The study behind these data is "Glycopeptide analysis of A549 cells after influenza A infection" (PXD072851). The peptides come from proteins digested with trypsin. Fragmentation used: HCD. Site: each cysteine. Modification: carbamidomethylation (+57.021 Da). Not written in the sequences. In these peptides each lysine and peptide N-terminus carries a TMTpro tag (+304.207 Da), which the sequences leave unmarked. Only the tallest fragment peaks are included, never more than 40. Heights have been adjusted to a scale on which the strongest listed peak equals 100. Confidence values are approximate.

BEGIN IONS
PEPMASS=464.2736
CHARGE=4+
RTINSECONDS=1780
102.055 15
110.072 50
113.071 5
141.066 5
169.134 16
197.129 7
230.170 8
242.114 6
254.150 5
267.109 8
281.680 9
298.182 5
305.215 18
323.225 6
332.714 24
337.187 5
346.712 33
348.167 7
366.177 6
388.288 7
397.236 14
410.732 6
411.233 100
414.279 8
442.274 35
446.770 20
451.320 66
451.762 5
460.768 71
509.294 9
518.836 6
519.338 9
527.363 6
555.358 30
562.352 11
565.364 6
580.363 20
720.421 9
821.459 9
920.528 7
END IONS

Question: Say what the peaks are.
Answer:
mz,ion
102.055,E immonium
110.072,H immonium
169.134,internal-VP-28
197.129,internal-VP
254.150,internal-PVG
267.109,internal-HE
281.680,y2-18^2
305.215,cleaved tag
346.712,b3^2
348.167,internal-HEV-18
366.177,internal-HEV
411.233,b4^2
414.279,a1
442.274,b1
451.320,y1
451.762,b5-18^2
460.768,b5^2
509.294,b6^2
527.363,a2
555.358,b2
562.352,y2-18
580.363,y2
720.421,y4-18
821.459,b4
920.528,b5

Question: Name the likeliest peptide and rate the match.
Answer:
  HIHEVPVGTEK: 99%